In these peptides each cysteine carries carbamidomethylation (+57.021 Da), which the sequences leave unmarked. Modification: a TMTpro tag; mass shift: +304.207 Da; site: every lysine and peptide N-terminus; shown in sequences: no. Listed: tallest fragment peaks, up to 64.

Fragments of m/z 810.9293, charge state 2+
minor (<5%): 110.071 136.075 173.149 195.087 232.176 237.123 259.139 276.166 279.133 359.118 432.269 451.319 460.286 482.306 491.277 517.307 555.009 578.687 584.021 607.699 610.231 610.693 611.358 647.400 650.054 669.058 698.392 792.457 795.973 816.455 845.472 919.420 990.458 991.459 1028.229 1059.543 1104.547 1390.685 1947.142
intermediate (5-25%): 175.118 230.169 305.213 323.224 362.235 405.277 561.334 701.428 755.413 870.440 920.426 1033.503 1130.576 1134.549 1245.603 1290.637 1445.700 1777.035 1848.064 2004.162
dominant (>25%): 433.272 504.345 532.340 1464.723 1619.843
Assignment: ADAGGEDAILQTR [probable, 90%]
Precursor error: +0.1 ppm
Explained intensity: 16%
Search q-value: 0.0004
Stretches of unproven order: G4-E6, L10-Q11
Marked peaks:
m/z 175.118: y1
m/z 259.139: y2-NH3
m/z 276.166: y2
m/z 305.213: cleaved tag
m/z 491.277: b2
m/z 517.307: y4
m/z 701.428: y6
m/z 816.455: y7
m/z 920.426: b7
m/z 991.459: b8
m/z 1059.543: y10
m/z 1104.547: b9
m/z 1130.576: y11
m/z 1245.603: y12

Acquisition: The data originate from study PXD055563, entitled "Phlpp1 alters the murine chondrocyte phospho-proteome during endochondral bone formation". Source organism: Mus musculus. The sample: material: chondrocytes; extract: total protein (unenriched); fraction: 11. The proteins were cleaved with trypsin. Instrument = Orbitrap Fusion Lumos.